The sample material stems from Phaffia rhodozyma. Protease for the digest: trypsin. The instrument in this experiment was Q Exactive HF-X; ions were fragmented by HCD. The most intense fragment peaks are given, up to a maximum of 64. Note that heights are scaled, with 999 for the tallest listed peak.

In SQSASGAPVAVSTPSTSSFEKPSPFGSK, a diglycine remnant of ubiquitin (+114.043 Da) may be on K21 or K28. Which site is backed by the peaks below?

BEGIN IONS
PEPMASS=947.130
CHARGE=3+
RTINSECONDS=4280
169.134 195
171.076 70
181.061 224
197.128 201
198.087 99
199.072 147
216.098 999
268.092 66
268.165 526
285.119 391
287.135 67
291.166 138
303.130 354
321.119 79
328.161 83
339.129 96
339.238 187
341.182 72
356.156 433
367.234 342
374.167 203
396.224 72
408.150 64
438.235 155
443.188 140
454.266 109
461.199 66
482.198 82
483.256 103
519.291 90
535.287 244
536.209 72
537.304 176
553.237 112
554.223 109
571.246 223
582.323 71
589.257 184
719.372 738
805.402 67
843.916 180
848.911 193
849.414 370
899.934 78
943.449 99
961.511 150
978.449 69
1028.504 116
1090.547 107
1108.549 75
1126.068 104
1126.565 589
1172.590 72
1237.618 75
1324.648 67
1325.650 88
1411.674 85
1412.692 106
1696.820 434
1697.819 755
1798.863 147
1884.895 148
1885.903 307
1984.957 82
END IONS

Position of the modification: K21. Written out: SQSASGAPVAVSTPSTSSFEK[GG]PSPFGSK. A modification at K21 accounts for y4 at 438.235, y5 at 535.287 and y7 at 719.372, whereas one at K28 does not.

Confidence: 99%
Marked peaks: 169.134 (int(PV-28)); 197.128 (int(PV)); 198.087 (b2-18); 199.072 (b2-17); 216.098 (b2); 268.165 (int(APV)); 285.119 (b3-18); 287.135 (int(QSA)); 291.166 (y3); 303.130 (b3); 356.156 (b4-18); 367.234 (int(PVAV)); 374.167 (b4); 438.235 (y4); 443.188 (b5-18); 454.266 (int(PVAVS)); 461.199 (b5); 535.287 (y5); 571.246 (b7-18); 589.257 (b7); 719.372 (y7); 848.911 (y15^2); 849.414 (y15^2 iso1); 961.511 (y8); 1090.547 (y9); 1126.068 (y21^2); 1237.618 (y10); 1324.648 (y11); 1325.650 (y11 iso1); 1411.674 (y12); 1696.820 (y15); 1697.819 (y15 iso1); 1884.895 (y17); 1885.903 (y17 iso1)